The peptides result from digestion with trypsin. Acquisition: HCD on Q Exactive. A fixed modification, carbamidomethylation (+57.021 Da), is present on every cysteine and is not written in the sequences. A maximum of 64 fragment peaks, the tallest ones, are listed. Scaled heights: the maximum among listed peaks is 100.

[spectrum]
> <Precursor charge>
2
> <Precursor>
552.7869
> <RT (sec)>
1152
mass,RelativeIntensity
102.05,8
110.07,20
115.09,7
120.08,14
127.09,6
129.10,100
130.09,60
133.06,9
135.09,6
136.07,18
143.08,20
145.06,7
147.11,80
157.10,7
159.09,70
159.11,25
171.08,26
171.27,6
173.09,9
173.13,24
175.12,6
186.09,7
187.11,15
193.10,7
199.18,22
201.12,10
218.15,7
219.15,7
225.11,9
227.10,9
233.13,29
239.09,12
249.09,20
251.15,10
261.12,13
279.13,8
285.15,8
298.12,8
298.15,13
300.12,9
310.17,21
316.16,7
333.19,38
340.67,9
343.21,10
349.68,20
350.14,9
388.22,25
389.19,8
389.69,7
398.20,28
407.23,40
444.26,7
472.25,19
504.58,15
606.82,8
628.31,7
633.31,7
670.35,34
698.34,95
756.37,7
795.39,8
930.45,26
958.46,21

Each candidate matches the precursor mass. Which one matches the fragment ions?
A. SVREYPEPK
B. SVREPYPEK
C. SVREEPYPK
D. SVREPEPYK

Chosen: D (SVREPEPYK).

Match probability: 99%
Peak assignments: 147.11 (y1), 310.17 (y2), 407.23 (y3), 633.31 (y5), 187.11 (b2), 343.21 (b3), 472.25 (b4), 285.15 (b5 2+), 698.34 (b6), 349.68 (b6 2+), 795.39 (b7), 398.20 (b7 2+), 958.46 (b8), 129.10 (y1-H2O), 130.09 (y1-NH3), 340.67 (b6-H2O 2+), 389.19 (b7-H2O 2+), 389.69 (b7-NH3 2+), 159.11 (a2), 444.26 (a4), 670.35 (a6), 227.10 (internal-EP), 233.13 (internal-PY-CO), 261.12 (internal-PY), 102.05 (Imm-E), 136.07 (Imm-Y)